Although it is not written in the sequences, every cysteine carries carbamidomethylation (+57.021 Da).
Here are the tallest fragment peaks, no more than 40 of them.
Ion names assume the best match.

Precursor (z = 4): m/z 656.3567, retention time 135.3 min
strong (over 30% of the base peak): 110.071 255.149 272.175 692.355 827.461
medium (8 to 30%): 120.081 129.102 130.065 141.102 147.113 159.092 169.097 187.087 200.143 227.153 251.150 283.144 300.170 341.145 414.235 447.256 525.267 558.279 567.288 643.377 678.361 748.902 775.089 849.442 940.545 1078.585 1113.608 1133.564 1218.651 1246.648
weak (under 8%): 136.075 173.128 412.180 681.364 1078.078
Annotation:
ion	m/z
imm H	110.071
y1-H2O	129.102
int(PA-CO)	141.102
y1	147.113
imm W	159.092
int(PA)	169.097
int(IH)	251.150
a2	272.175
b2	300.170
y8++	414.235
y4	447.256
y6	643.377
y22+++	775.089
y8	827.461
y9	940.545
y20++	1078.078
y20++ 13C	1078.585
y21++	1113.608
Proposed peptide: WLPAGDALLQMITIHLPSPVTAQK with a sodium ion in place of a proton (+21.982 Da); the site is not settled
P(correct): 0.40
Also possible: something else [0.60]
Precursor neutral mass: 2621.398 Da

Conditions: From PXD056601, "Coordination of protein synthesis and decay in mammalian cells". The sample material stems from Mus musculus. Digested with trypsin. Spectra were acquired by HCD fragmentation; the instrument was Orbitrap Exploris 480.